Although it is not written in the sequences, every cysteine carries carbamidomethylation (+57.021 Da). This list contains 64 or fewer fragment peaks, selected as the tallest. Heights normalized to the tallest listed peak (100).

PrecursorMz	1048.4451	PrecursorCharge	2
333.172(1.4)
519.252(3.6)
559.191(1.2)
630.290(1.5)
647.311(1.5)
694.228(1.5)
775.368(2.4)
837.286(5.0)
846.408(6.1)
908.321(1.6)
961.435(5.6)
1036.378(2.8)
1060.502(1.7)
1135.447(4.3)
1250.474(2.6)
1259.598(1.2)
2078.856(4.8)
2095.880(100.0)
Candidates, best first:
* M[Oxidation]EWNYDAQVN[Ammonia-loss]AQQWADK (outside chance)
Observed mass: 2094.876 Da
Peak annotations:
  333.172 y3 +ADK
  519.252 y4 +W
  647.311 y5 +Q
  775.368 y6 +Q
  846.408 y7 +A
  1250.474 b10
  630.290 y5-17
  559.191 b4-18
  837.286 b6-18
  908.321 b7-18
  1036.378 b8-18
  1135.447 b9-18
  2095.880 prec

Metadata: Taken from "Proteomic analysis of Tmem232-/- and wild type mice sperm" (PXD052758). Organism of origin: Mus musculus. Recorded for this sample: material: sperm from caudal epididymis; time: 8 weeks old; multiplexed genotypes: Tmem232 knockout and wild type. The protein sample was treated with trypsin for digestion. Acquired on timsTOF Pro. Fragment m/z values are singly charged equivalents where a charge could be assigned, and as recorded otherwise.